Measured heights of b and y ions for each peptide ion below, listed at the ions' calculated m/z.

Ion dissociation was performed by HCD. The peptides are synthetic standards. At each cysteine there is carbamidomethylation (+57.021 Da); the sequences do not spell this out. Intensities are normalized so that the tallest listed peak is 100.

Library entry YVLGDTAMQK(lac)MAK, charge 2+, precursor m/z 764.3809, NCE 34
- 147.113 ... 46 (y1)
- 218.150 ... 9 (y2)
- 263.139 ... 100 (b2)
- 349.190 ... 22 (y3)
- 549.307 ... 40 (y4)
- 590.289 ... 12 (b10²⁺)
- 677.365 ... 20 (y5)
- 691.328 ... 23 (b12²⁺)
- 808.406 ... 44 (y6)
- 879.443 ... 33 (y7)
- 980.490 ... 45 (y8)
- 1095.517 ... 17 (y9)
- 1152.539 ... 98 (y10)
- 1265.623 ... 62 (y11)

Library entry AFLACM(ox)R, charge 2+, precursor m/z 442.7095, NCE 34
- 175.119 ... 100 (y1)
- 219.113 ... 43 (b2)
- 322.154 ... 8 (y2)

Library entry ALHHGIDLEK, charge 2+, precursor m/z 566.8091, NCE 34
- 147.113 ... 47 (y1)
- 185.128 ... 3 (b2)
- 276.155 ... 20 (y2)
- 322.187 ... 72 (b3)
- 372.693 ... 22 (b7²⁺)
- 389.239 ... 28 (y3)
- 406.219 ... 28 (y7²⁺)
- 429.235 ... 7 (b8²⁺)
- 459.246 ... 17 (b4)
- 474.749 ... 62 (y8²⁺)
- 493.756 ... 3 (b9²⁺)
- 504.266 ... 13 (y4)
- 516.268 ... 10 (b5)
- 531.291 ... 6 (y9²⁺)
- 617.350 ... 8 (y5)
- 629.352 ... 10 (b6)
- 674.372 ... 65 (y6)
- 744.379 ... 45 (b7)
- 811.431 ... 100 (y7)
- 857.463 ... 19 (b8)
- 948.490 ... 18 (y8)
- 986.505 ... 22 (b9)

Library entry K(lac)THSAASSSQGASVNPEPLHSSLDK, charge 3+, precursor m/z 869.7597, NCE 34
- 147.113 ... 20 (y1)
- 262.140 ... 9 (y2)
- 302.171 ... 8 (b2)
- 375.224 ... 14 (y3)
- 529.249 ... 21 (b10²⁺)
- 597.299 ... 5 (b5)
- 636.794 ... 10 (b13²⁺)
- 755.368 ... 5 (b7)
- 839.923 ... 6 (y16²⁺)
- 883.439 ... 6 (y17²⁺)
- 1057.491 ... 100 (b10)
- 1272.582 ... 53 (b13)

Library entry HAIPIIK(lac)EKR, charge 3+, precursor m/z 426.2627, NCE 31
- 175.119 ... 63 (y1)
- 209.103 ... 36 (b2)
- 210.124 ... 14 (b4²⁺)
- 216.632 ... 4 (y3²⁺)
- 266.666 ... 1 (b5²⁺)
- 316.690 ... 21 (y4²⁺)
- 322.187 ... 87 (b3)
- 373.232 ... 14 (y5²⁺)
- 419.240 ... 29 (b4)
- 432.257 ... 88 (y3)
- 532.324 ... 53 (b5)
- 632.373 ... 100 (y4)
- 645.408 ... 13 (b6)
- 745.457 ... 45 (y5)
- 858.541 ... 1 (y6)

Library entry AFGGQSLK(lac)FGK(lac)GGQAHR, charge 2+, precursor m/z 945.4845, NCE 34
- 175.119 ... 28 (y1)
- 219.113 ... 13 (b2)
- 276.134 ... 5 (b3)
- 312.178 ... 16 (y2)
- 333.156 ... 3 (b4)
- 383.215 ... 11 (y3)
- 461.214 ... 5 (b5)
- 511.274 ... 3 (y4)
- 515.265 ... 3 (y9²⁺)
- 548.246 ... 5 (b6)
- 568.295 ... 10 (y5)
- 615.323 ... 3 (y10²⁺)
- 625.316 ... 41 (y6)
- 633.330 ... 3 (b11²⁺)
- 661.330 ... 5 (b7)
- 671.865 ... 2 (y11²⁺)
- 715.381 ... 3 (y12²⁺)
- 807.921 ... 2 (y14²⁺)
- 825.433 ... 13 (y7)
- 836.432 ... 3 (y15²⁺)
- 861.446 ... 3 (b8)
- 882.454 ... 79 (y8)
- 909.966 ... 2 (y16²⁺)
- 1029.522 ... 100 (y9)
- 1229.639 ... 68 (y10)
- 1342.723 ... 23 (y11)
- 1429.755 ... 35 (y12)
- 1557.813 ... 2 (y13)
- 1614.835 ... 2 (y14)
- 1671.856 ... 6 (y15)

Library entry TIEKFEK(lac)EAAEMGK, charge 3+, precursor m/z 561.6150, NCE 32
- 147.113 ... 100 (y1)
- 204.134 ... 65 (y2)
- 215.139 ... 52 (b2)
- 310.176 ... 1 (b5²⁺)
- 335.175 ... 35 (y3)
- 464.217 ... 17 (y4)
- 468.229 ... 7 (y8²⁺)
- 474.755 ... 3 (b7²⁺)
- 535.254 ... 20 (y5)
- 606.284 ... 30 (y10²⁺)
- 606.292 ... 30 (y6)
- 610.314 ... 2 (b10²⁺)
- 670.332 ... 15 (y11²⁺)
- 734.853 ... 51 (y12²⁺)
- 748.388 ... 2 (b6)
- 935.450 ... 7 (y8)
- 1064.493 ... 8 (y9)
- 1211.561 ... 13 (y10)

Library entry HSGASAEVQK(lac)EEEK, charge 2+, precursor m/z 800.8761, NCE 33
- 147.113 ... 16 (y1)
- 225.098 ... 100 (b2)
- 276.155 ... 19 (y2)
- 282.120 ... 13 (b3)
- 353.157 ... 22 (b4)
- 405.198 ... 15 (y3)
- 640.269 ... 27 (b7)
- 734.357 ... 34 (y5)
- 739.337 ... 23 (b8)
- 862.415 ... 18 (y6)
- 867.396 ... 27 (b9)
- 961.484 ... 25 (y7)
- 1090.526 ... 14 (y8)
- 1161.563 ... 18 (y9)
- 1196.554 ... 20 (b11)
- 1248.595 ... 22 (y10)
- 1319.633 ... 12 (y11)
- 1325.597 ... 19 (b12)
- 1376.654 ... 68 (y12)
- 1463.686 ... 59 (y13)

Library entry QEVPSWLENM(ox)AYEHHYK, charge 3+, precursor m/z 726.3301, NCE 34
- 147.113 ... 100 (y1)
- 258.108 ... 66 (b2)
- 310.176 ... 29 (y2)
- 357.172 ... 30 (y5²⁺)
- 357.177 ... 30 (b3)
- 447.235 ... 32 (y3)
- 584.294 ... 22 (y4)
- 604.761 ... 10 (y9²⁺)
- 713.337 ... 14 (y5)
- 727.341 ... 62 (b6)
- 818.864 ... 13 (y12²⁺)
- 876.400 ... 25 (y6)
- 910.907 ... 36 (y14²⁺)
- 947.437 ... 27 (y7)
- 1337.558 ... 19 (y10)

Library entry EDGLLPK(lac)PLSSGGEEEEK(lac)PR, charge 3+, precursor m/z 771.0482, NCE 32
- 175.119 ... 100 (y1)
- 245.077 ... 5 (b2)
- 272.172 ... 62 (y2)
- 302.098 ... 18 (b3)
- 415.182 ... 44 (b4)
- 430.211 ... 4 (y6²⁺)
- 472.288 ... 34 (y3)
- 523.243 ... 2 (y8²⁺)
- 528.266 ... 32 (b5)
- 595.270 ... 17 (y10²⁺)
- 625.319 ... 59 (b6)
- 695.328 ... 20 (y12²⁺)
- 726.864 ... 1 (b14²⁺)
- 730.373 ... 37 (y5)
- 825.435 ... 8 (b7)
- 859.416 ... 39 (y6)
- 892.439 ... 27 (y15²⁺)
- 922.488 ... 22 (b8)
- 1102.501 ... 15 (y9)
- 1189.533 ... 15 (y10)
- 1276.565 ... 37 (y11)
- 1323.679 ... 3 (b13)
- 1486.702 ... 13 (y13)

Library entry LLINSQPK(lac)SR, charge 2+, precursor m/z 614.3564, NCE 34
- 175.119 ... 24 (y1)
- 227.175 ... 72 (b2)
- 262.151 ... 8 (y2)
- 340.259 ... 3 (b3)
- 462.267 ... 3 (y3)
- 559.320 ... 100 (y4)
- 687.378 ... 12 (y5)
- 774.410 ... 56 (y6)
- 888.453 ... 98 (y7)
- 1001.537 ... 72 (y8)
- 1114.621 ... 9 (y9)